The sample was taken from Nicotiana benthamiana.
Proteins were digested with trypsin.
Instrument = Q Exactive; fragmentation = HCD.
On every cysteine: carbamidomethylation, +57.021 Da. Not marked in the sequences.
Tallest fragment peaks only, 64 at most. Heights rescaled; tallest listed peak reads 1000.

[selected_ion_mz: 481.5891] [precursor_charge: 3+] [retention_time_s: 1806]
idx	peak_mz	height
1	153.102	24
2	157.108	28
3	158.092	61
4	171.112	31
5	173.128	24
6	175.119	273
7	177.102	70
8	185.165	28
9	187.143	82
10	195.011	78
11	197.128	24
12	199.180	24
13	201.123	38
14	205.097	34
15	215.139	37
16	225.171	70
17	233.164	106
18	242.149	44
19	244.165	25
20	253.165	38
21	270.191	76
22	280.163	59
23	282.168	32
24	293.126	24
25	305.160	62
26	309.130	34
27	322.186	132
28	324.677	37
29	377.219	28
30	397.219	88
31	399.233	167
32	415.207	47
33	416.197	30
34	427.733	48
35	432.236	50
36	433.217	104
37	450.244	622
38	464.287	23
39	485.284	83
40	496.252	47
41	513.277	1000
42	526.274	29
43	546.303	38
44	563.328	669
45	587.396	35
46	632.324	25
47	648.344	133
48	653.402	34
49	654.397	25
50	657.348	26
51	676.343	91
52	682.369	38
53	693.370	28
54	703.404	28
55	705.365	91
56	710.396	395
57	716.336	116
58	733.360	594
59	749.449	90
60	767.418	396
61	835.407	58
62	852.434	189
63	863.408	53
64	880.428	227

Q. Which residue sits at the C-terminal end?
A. R (arginine).

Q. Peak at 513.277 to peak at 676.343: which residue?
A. The two peaks differ by 163.066; this matches tyrosine (Y), residue mass 163.063.

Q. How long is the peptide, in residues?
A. A total of 11 residues.

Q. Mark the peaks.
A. 157.108 y1-H2O; 158.092 y1-NH3; 175.119 y1; 177.102 GF-CO internal; 205.097 GF internal; 242.149 IQ internal; 253.165 b2-NH3; 270.191 b2; 282.168 y4++; 305.160 y2-NH3; 322.186 y2; 399.233 b3; 432.236 y3-H2O; 433.217 y3-NH3; 450.244 y3; 485.284 a4; 496.252 b4-NH3; 513.277 b4; 546.303 y4-NH3; 563.328 y4; 648.344 a5; 676.343 b5; 693.370 y5-NH3; 705.365 a6; 710.396 y5; 716.336 b6-NH3; 733.360 b6; 767.418 y6; 852.434 a7; 863.408 b7-NH3; 880.428 b7

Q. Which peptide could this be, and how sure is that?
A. RLENYGFIQFR (near certain)

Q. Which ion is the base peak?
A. The signal at m/z 513.277 is annotated b4: the first 4 residues (RLEN), charge 1+.

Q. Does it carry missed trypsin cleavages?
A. Uncut after R1; total 1.